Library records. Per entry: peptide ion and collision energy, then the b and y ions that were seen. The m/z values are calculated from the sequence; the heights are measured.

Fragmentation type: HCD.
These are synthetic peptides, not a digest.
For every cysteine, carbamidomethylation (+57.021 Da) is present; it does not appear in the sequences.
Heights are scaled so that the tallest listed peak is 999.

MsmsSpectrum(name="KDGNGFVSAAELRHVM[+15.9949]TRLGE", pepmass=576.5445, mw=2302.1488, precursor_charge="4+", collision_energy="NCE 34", peaks=[(148.060, 270, "y1"), (244.129, 60, "b2"), (310.145, 30, "b6^2"), (403.196, 40, "b8^2"), (409.892, 20, "y10^3"), (415.194, 30, "b4"), (452.907, 20, "y11^3"), (472.215, 220, "b5"), (474.267, 30, "y4"), (476.586, 60, "y12^3"), (479.742, 20, "y8^2"), (500.265, 110, "y13^3"), (529.275, 180, "y14^3"), (557.793, 60, "y9^2"), (575.315, 50, "y5"), (576.954, 30, "b16^3"), (614.335, 220, "y10^2"), (619.283, 559, "b6"), (673.347, 60, "b13^2"), (678.856, 180, "y11^2"), (687.350, 40, "y19^3"), (700.365, 30, "b19^3"), (714.375, 500, "y12^2"), (719.372, 80, "b20^3"), (722.350, 40, "y6"), (741.876, 30, "b14^2"), (749.893, 370, "y13^2"), (793.409, 999, "y14^2"), (805.384, 70, "b8"), (842.944, 180, "y15^2"), (876.421, 30, "b9")])

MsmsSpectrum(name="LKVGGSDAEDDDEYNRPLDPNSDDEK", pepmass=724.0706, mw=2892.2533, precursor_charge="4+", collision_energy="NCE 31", peaks=[(147.113, 160, "y1"), (242.186, 250, "b2"), (276.155, 370, "y2"), (329.182, 40, "b7^2"), (341.255, 110, "b3"), (364.701, 30, "b8^2"), (391.182, 150, "y3"), (398.276, 30, "b4"), (402.672, 240, "y7^2"), (429.222, 30, "b9^2"), (455.298, 30, "b5"), (460.186, 40, "y8^2"), (486.735, 50, "b10^2"), (506.209, 50, "y4"), (542.330, 40, "b6"), (565.254, 10, "y10^2"), (593.241, 210, "y5"), (601.762, 70, "b12^2"), (643.305, 110, "y11^2"), (657.357, 280, "b7"), (700.326, 360, "y12^2"), (707.284, 150, "y6"), (728.394, 280, "b8"), (781.858, 599, "y13^2"), (804.337, 999, "y7"), (846.379, 260, "y14^2"), (857.436, 160, "b9"), (882.887, 50, "b16^2"), (903.892, 280, "y15^2"), (919.364, 100, "y8"), (961.406, 190, "y16^2"), (972.463, 100, "b10"), (1018.919, 250, "y17^2"), (1032.448, 20, "y9"), (1045.469, 120, "b19^2"), (1083.441, 60, "y18^2"), (1087.490, 60, "b11"), (1118.959, 20, "y19^2"), (1129.501, 80, "y10"), (1202.517, 80, "b12"), (1331.560, 40, "b13")])

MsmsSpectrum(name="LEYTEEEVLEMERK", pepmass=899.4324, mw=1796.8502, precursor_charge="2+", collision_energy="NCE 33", peaks=[(147.113, 30, "y1"), (243.134, 999, "b2"), (303.214, 210, "y2"), (406.197, 160, "b3"), (432.257, 120, "y3"), (507.245, 80, "b4"), (563.297, 340, "y4"), (581.792, 50, "y9^2"), (636.288, 60, "b5"), (646.314, 60, "y10^2"), (692.340, 420, "y5"), (696.837, 140, "y11^2"), (765.330, 40, "b6"), (778.369, 260, "y12^2"), (805.424, 609, "y6"), (842.890, 80, "y13^2"), (894.373, 60, "b7"), (904.492, 410, "y7"), (993.441, 40, "b8"), (1033.535, 420, "y8"), (1162.577, 509, "y9"), (1291.620, 400, "y10"), (1392.667, 370, "y11"), (1555.731, 230, "y12")])

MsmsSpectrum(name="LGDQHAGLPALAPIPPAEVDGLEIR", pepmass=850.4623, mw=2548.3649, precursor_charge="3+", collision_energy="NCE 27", peaks=[(288.203, 30, "y2"), (480.749, 60, "b10^2"), (537.291, 70, "b11^2"), (549.793, 30, "y10^2"), (572.809, 130, "b12^2"), (587.351, 40, "y5"), (598.320, 999, "y11^2"), (621.336, 110, "b13^2"), (677.878, 30, "b14^2"), (679.316, 20, "b7"), (703.388, 40, "y13^2"), (738.906, 20, "y14^2"), (792.400, 90, "b8"), (801.446, 10, "y7"), (960.490, 60, "b10"), (1073.574, 50, "b11"), (1098.579, 60, "y10"), (1144.611, 210, "b12"), (1195.632, 360, "y11"), (1308.716, 10, "y12"), (1354.748, 120, "b14"), (1405.769, 80, "y13")])

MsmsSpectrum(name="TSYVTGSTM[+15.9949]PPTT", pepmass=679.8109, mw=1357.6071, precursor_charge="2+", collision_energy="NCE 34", peaks=[(120.066, 50, "y1"), (189.087, 50, "b2"), (221.113, 90, "y2"), (318.166, 150, "y3"), (352.150, 130, "b3"), (415.219, 999, "y4"), (451.219, 30, "b4"), (552.266, 20, "b5"), (562.254, 20, "y5"), (908.403, 20, "y9")])

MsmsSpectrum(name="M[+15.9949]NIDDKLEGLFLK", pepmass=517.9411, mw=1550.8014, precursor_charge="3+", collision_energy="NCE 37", peaks=[(147.113, 869, "y1"), (204.136, 20, "y3^2"), (260.197, 679, "y2"), (262.086, 440, "b2"), (375.170, 250, "b3"), (407.265, 500, "y3"), (474.300, 160, "y8^2"), (490.197, 70, "b4"), (520.349, 110, "y4"), (531.813, 240, "y9^2"), (573.279, 30, "b10^2"), (577.371, 779, "y5"), (589.327, 320, "y10^2"), (605.224, 60, "b5"), (645.869, 90, "y11^2"), (706.413, 999, "y6"), (733.319, 20, "b6"), (819.497, 709, "y7"), (947.592, 80, "y8"), (1062.619, 80, "y9"), (1177.646, 90, "y10")])

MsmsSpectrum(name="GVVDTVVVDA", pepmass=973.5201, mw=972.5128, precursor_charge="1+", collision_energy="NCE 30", peaks=[(157.097, 133, "b2"), (256.166, 389, "b3"), (371.193, 389, "b4"), (472.240, 899, "b5"), (571.309, 999, "b6"), (670.377, 389, "b7")])

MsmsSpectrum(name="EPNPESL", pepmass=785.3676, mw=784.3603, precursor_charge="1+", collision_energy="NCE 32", peaks=[(132.102, 51, "y1"), (219.134, 90, "y2"), (227.103, 999, "b2"), (341.146, 320, "b3"), (438.198, 38, "b4"), (445.229, 871, "y4"), (559.272, 64, "y5"), (567.241, 51, "b5"), (654.273, 26, "b6"), (656.325, 64, "y6")])

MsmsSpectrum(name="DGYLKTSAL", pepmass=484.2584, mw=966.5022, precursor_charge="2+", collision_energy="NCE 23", peaks=[(132.102, 549, "y1"), (173.056, 100, "b2"), (203.139, 140, "y2"), (290.171, 20, "y3"), (336.119, 440, "b3"), (391.219, 50, "y4"), (398.234, 220, "y7^2"), (418.711, 20, "b8^2"), (426.745, 20, "y8^2"), (449.203, 100, "b4"), (519.314, 549, "y5"), (577.298, 10, "b5"), (632.398, 999, "y6"), (678.346, 40, "b6"), (765.378, 130, "b7"), (795.461, 150, "y7"), (836.415, 519, "b8"), (852.483, 20, "y8")])

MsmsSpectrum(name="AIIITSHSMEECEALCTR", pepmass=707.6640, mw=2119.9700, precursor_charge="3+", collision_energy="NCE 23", peaks=[(175.119, 80, "y1"), (185.128, 320, "b2"), (276.167, 70, "y2"), (298.213, 320, "b3"), (436.197, 410, "y3"), (455.199, 90, "y7^2"), (549.281, 629, "y4"), (606.800, 130, "b11^2"), (620.318, 639, "y5"), (749.361, 390, "y6"), (751.337, 90, "b13^2"), (786.855, 120, "b14^2"), (805.324, 100, "y13^2"), (855.848, 529, "y14^2"), (909.392, 230, "y7"), (912.390, 799, "y15^2"), (954.508, 240, "b9"), (968.932, 999, "y16^2"), (1083.550, 140, "b10"), (1212.593, 130, "b11")])

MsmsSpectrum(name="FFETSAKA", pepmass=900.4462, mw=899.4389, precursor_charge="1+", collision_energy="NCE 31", peaks=[(218.150, 849, "y2"), (289.187, 480, "y3"), (295.144, 999, "b2"), (376.219, 739, "y4"), (424.187, 529, "b3"), (477.267, 859, "y5"), (525.234, 480, "b4"), (606.309, 390, "y6"), (612.266, 300, "b5"), (753.378, 370, "y7")])

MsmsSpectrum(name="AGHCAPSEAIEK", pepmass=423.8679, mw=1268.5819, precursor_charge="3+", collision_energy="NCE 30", peaks=[(129.066, 20, "b2"), (147.113, 310, "y1"), (230.642, 30, "y4^2"), (249.100, 60, "b5^2"), (266.125, 200, "b3"), (276.155, 549, "y2"), (297.626, 160, "b6^2"), (341.142, 60, "b7^2"), (387.206, 250, "y7^2"), (389.239, 320, "y3"), (405.664, 50, "b8^2"), (426.155, 400, "b4"), (460.277, 629, "y4"), (497.193, 999, "b5"), (589.319, 360, "y5"), (594.245, 30, "b6"), (599.780, 20, "y11^2"), (676.351, 579, "y6"), (681.277, 100, "b7"), (773.404, 180, "y7"), (810.320, 70, "b8"), (881.357, 40, "b9")])